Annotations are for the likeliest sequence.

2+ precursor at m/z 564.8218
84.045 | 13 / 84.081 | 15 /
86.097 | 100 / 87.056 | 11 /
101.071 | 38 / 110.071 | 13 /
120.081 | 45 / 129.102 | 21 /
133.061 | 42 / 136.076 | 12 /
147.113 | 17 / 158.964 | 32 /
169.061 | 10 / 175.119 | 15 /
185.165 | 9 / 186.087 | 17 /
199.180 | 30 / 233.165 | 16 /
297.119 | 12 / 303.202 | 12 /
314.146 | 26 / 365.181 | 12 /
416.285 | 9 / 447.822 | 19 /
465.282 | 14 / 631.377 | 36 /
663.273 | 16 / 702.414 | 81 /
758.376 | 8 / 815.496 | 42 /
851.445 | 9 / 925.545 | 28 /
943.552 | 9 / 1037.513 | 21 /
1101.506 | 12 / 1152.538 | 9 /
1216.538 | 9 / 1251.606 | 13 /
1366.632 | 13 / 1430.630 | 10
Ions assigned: 84.045 [Q-NH3 immonium]; 84.081 [K-NH3 immonium]; 86.097 [L/I immonium]; 87.056 [N immonium]; 101.071 [Q immonium]; 129.102 [y1-H2O]; 147.113 [y1]; 169.061 [b2-NH3]; 186.087 [b2]; 297.119 [b3-NH3]; 303.202 [y3]; 314.146 [b3]; 416.285 [y4]; 631.377 [y6]; 702.414 [y7]; 815.496 [y8]; 925.545 [y9-H2O]; 943.552 [y9]
Interpretation: ANQLASQLGVK
Confidence: 99%
Mods: none; Error: -0.7 ppm; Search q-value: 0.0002; From protein: Uncharacterized protein (NVIE_021390, A0A060HMQ2); Location: 209-219; Species: Nitrososphaera viennensis

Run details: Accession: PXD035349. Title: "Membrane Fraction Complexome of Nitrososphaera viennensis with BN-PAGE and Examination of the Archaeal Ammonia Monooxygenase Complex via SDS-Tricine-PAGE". Sampled organism(s): Nitrososphaera viennensis EN76. Sample details: strain: EN76; material: membrane fraction; medium: freshwater medium with ammonium chloride and pyruvate; setting: continuous bioreactor culture; extract: n-dodecyl-beta-D-maltoside solubilised membrane proteins, gel bands. The protease used was trypsin. For these measurements the instrument was Q Exactive HF. Note that fragments of known charge are reported as if singly charged.